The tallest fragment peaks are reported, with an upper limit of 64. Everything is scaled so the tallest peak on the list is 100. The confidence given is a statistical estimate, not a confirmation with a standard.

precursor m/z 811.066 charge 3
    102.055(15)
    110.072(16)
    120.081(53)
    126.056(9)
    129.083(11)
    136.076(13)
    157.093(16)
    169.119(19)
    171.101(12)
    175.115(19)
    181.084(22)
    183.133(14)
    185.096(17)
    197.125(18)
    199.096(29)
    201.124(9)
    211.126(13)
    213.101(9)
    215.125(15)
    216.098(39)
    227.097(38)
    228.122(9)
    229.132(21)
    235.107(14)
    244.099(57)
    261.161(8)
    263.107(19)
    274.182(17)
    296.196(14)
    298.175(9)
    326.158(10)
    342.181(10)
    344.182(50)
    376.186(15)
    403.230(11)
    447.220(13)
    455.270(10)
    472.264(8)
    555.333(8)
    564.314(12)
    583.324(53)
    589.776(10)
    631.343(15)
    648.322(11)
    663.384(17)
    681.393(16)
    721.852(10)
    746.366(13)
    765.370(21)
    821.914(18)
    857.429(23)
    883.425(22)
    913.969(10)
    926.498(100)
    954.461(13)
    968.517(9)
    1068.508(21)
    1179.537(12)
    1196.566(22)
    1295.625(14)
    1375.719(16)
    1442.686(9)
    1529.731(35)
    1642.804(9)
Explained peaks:
* 274.182 = y2
* 403.230 = y3
* 631.343 = y5
* 746.366 = y6
* 883.425 = y7
* 954.461 = y8
* 1068.508 = y9
* 1196.566 = y10
* 1295.625 = y11
* 648.322 = y11²⁺
* 1442.686 = y12
* 721.852 = y12²⁺
* 1529.731 = y13
* 765.370 = y13²⁺
* 1642.804 = y14
* 821.914 = y14²⁺
* 857.429 = y15²⁺
* 913.969 = y16²⁺
* 129.083 = y2-NH3²⁺
* 1179.537 = y10-NH3
* 589.776 = y10-H2O²⁺
* 216.098 = a2
* 376.186 = internal DFL
* 447.220 = internal DFLA
* 102.055 = imm(E)
* 110.072 = imm(H)
* 120.081 = imm(F)
Sequence: NEVDFLAISFVQNAHDIDEVR (confidence 0.99)
Elemental formula: C107H163N29O36; Calculated monoisotopic mass: 2430.1816 Da; Bond coverage: 14 of 20; Source protein: Pyruvate kinase (pyk, A0A3X8Y6M6); Species: Campylobacter jejuni; Observed mass: 2430.176 Da; Residues whose order the peaks leave open: N1-F5, I17-D18, V20-R21

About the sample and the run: The biological material was derived from Campylobacter jejuni subsp. jejuni 81116. Sample conditions: strain: 81116; genome: CP000814; material: cells; extract: periplasmic proteins (osmotic shock, TCA precipitation); medium: BHI with 5% fetal bovine serum; time: 16-18 h; setting: microaerobic, 37 °C. Enzyme: trypsin. Instrument: Q Exactive.